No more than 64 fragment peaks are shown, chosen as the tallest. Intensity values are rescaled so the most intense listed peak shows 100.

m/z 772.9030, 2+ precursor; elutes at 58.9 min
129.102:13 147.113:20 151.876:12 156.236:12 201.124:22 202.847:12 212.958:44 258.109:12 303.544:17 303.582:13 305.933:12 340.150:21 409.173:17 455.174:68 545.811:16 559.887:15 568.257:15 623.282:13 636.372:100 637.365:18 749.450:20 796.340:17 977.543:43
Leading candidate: (-17.03)-QDLDINNIPTYKK [99%]
Formula: C69H109N17O23
Matched intensity: 60%
Protein's organism: Bos taurus
Neutral mass: 1543.791 Da
Ions assigned: 147.113 is y1, 636.372 is y5, 749.450 is y6, 977.543 is y8, 545.811 is y9++, 340.150 is b3, 455.174 is b4, 568.257 is b5, 796.340 is b7, 129.102 is y1-H2O

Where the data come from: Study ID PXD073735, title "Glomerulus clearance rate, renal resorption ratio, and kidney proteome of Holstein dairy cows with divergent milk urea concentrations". The sample originates from Bos taurus. Sample conditions: strain: German Holstein; material: kidney cortex and medulla; medium: total mixed ration, 15% crude protein. Cleavage enzyme: trypsin. The peptides were measured on Q Exactive HF.